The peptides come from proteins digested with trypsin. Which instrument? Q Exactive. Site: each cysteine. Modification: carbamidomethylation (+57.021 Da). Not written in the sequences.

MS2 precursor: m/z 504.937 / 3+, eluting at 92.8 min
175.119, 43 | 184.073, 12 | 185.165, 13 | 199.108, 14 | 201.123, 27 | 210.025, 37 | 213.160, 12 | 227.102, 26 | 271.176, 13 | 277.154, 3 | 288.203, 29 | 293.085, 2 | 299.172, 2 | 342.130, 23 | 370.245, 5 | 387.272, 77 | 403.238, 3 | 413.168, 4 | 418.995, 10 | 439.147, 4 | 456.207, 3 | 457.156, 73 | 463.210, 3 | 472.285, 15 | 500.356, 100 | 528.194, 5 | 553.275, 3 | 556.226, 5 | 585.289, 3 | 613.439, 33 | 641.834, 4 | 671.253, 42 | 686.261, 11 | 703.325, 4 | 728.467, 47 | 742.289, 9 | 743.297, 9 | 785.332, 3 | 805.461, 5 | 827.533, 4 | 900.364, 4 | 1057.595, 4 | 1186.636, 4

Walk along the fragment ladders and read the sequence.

Neutral mass 1511.789 Da (precursor m/z 504.937, 3+).

Here is the y series, read from the C-terminus and starting from water plus a proton (19.018):
y1 175.119: +156.101 = R
y2 288.203: +113.084 = L/I
y3 387.272: +99.069 = V
y4 500.356: +113.084 = L/I
y5 613.439: +113.083 = L/I
y6 728.467: +115.028 = D
y7 827.533: +99.066 = V
y9 1057.595: +230.062 = a gap consistent with D + D
y10 1186.636: +129.041 = E
MH+ - last y ion: 326.16 = residues not identified by this step

From the N-terminus, the b series, with one proton (1.007) as its origin:
b? 456.207: +455.200 = residues not identified by this step
b? 686.261: +230.054 = a gap consistent with D + D
b? 785.332: +99.071 = V
b? 900.364: +115.032 = D

These steps get as far as [326.16]E[230.054]VDLLVLR, leaving the gaps open. Leu and Ile weigh the same, so both are written L.

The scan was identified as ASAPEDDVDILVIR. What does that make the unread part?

326.16: ASAP, 326.159 by calculation
230.054: DD, 230.054 by calculation
Its calculated mass is 1511.783 Da, and the precursor gives 1511.789.

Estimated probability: 99%
Assignments: y1 at 175.119, y2 at 288.203, y3 at 387.272, y4 at 500.356, y5 at 613.439, y6 at 728.467, y7 at 827.533, y9 at 1057.595, y10 at 1186.636, b5 at 456.207, b7 at 686.261, b8 at 785.332, b9 at 900.364, y2-NH3 at 271.176, y3-NH3 at 370.245, int. LV-CO at 185.165, int. PE-CO at 199.108, int. LV at 213.160, int. PE at 227.102, int. PED at 342.130, int. APED at 413.168, int. PEDD at 457.156, int. PEDDV at 556.226, int. PEDDVD at 671.253